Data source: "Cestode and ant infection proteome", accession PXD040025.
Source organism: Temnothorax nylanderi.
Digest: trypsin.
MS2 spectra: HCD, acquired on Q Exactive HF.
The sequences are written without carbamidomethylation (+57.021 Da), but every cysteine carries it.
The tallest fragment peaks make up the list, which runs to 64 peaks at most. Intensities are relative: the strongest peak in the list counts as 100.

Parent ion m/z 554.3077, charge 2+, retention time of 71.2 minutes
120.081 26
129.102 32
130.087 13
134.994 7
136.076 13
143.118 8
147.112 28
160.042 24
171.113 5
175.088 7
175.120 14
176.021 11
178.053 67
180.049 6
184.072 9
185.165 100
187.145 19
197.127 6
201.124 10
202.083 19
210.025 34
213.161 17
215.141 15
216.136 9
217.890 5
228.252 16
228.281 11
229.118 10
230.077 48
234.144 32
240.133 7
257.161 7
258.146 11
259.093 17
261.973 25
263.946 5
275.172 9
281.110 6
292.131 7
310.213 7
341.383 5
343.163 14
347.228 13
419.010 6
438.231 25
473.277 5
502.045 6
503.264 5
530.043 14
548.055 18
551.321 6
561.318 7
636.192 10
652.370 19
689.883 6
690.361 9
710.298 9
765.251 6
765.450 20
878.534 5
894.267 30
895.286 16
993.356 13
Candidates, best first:
#1 NDILTIYQK, confident
Modified residues: none; Monoisotopic mass: 1106.5972 Da; Precursor mass error: +3.3 ppm; Backbone bonds with an ion: 7 of 8; Precursor neutral mass: 1106.601 Da; Order taken from the database: N1-D2
Fragment matches:
- 129.102: y1-H2O
- 130.087: y1-NH3
- 136.076: immonium Y
- 147.112: y1
- 202.083: a2
- 230.077: b2
- 257.161: y2-H2O
- 258.146: y2-NH3
- 275.172: y2
- 343.163: b3
- 438.231: y3
- 551.321: y4
- 652.370: y5
- 765.450: y6
- 878.534: y7